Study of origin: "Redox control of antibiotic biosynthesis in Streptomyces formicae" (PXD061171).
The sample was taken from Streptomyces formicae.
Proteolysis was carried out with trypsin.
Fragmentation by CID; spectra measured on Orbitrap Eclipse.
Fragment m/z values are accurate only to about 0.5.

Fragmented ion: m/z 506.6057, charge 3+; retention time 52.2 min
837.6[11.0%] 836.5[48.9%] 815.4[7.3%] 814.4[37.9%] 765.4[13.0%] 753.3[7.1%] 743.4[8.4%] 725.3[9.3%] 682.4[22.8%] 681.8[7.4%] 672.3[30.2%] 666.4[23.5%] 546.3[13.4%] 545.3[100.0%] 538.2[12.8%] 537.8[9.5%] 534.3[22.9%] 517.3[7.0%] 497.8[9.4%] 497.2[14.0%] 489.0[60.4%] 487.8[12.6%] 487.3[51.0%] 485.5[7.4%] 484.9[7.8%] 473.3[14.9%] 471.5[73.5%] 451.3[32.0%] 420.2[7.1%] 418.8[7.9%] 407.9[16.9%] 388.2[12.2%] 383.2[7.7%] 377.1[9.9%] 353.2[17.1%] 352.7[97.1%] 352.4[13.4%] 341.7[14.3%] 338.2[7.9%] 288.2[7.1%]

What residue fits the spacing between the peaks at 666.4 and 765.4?
Observed difference: 99.0. Matching residue: valine (V). Residue mass: 99.1.

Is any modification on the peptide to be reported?
Modified: yes (a TMTpro tag on the N-terminus).

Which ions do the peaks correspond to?
y(5) (545.3), b(6)²⁺ (487.3), b(5) (836.5), b(10)²⁺ (672.3), b(3) (666.4), y(6) (682.4), y(6)²⁺ (341.7), y(5) M+1 (546.3), b(4) (765.4), b(5) M+1 (837.6), y(7)²⁺ (377.1), b(5)²⁺ (418.8), b(4)²⁺ (383.2), y(7) (753.3), b(1) (420.2)

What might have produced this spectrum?
[TMTpro]-DFVVAHPSADR (99%)

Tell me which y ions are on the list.
y5, y6 and y7.

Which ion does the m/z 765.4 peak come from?
The ion at m/z 765.4 is b(4), corresponding to the first 4 residues (DFVV), charge 1+.

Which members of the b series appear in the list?
b1, b3, b4, b5, b6 and b10.